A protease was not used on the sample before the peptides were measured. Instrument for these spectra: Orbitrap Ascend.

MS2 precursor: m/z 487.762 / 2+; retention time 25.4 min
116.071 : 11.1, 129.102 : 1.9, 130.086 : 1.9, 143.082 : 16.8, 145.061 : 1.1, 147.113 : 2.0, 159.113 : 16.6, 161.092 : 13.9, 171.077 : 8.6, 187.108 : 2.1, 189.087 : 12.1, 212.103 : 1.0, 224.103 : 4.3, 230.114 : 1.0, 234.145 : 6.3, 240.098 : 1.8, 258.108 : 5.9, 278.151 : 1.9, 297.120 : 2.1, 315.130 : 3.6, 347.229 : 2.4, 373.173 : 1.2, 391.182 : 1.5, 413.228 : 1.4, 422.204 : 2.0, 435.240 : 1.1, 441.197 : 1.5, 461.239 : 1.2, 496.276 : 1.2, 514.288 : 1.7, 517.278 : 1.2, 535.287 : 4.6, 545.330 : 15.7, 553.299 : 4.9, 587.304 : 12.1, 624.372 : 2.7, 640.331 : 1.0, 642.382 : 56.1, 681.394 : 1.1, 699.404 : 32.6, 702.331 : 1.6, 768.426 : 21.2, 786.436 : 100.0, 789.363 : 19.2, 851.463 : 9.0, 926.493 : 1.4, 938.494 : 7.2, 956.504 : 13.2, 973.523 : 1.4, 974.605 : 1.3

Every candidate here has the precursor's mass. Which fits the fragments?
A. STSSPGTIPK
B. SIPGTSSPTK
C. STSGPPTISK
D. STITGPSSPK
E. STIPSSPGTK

It's C: STSGPPTISK. Compare the matched b and y ions: 4 for A, 1 for B, 8 for C, 3 for D and 3 for E.

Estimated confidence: 0.99
Labelled peaks:
786.436: y8
642.382: y6
699.404: y7
768.426: y8-H2O
545.330: y5
161.092: a2
189.087: b2
171.077: b2-H2O
234.145: y2
258.108: b3-H2O
315.130: b4-H2O
624.372: y6-H2O
347.229: y3
147.113: y1
129.102: y1-H2O
130.086: y1-NH3
496.276: internal-PPTIS
435.240: y9-H2O^2
145.061: internal-SG
681.394: y7-H2O